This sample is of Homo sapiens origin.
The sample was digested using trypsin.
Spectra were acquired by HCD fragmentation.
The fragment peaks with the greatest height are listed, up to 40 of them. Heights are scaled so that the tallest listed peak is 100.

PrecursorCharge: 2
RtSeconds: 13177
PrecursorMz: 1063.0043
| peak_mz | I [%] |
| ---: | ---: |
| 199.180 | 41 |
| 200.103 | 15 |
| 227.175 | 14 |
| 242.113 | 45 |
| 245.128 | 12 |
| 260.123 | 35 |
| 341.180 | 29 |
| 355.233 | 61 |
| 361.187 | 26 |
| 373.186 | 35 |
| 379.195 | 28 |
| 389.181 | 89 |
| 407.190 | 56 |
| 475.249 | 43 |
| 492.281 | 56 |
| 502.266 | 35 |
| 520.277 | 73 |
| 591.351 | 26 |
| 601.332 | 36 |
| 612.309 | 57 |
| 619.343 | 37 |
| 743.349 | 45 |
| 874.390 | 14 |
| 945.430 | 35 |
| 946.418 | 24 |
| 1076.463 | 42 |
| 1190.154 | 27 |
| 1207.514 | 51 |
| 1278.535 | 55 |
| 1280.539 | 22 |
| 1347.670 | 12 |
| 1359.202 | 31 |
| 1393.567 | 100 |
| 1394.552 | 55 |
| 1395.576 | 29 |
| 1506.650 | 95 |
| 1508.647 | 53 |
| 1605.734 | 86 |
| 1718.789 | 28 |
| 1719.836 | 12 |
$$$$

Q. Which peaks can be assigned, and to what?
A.
- 242.113: b3-H2O
- 260.123: b3
- 379.195: a4
- 389.181: b4-H2O
- 407.190: b4
- 475.249: y4
- 492.281: a5
- 502.266: b5-H2O
- 520.277: b5
- 591.351: a6
- 601.332: b6-H2O
- 612.309: y5
- 619.343: b6
- 743.349: y6
- 874.390: y7
- 945.430: y8
- 1076.463: y9
- 1207.514: y10
- 1278.535: y11
- 1393.567: y12
- 1506.650: y13
- 1605.734: y14
- 1718.789: y15

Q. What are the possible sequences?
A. TGTFIVIDAMMAMMHAEQK, firm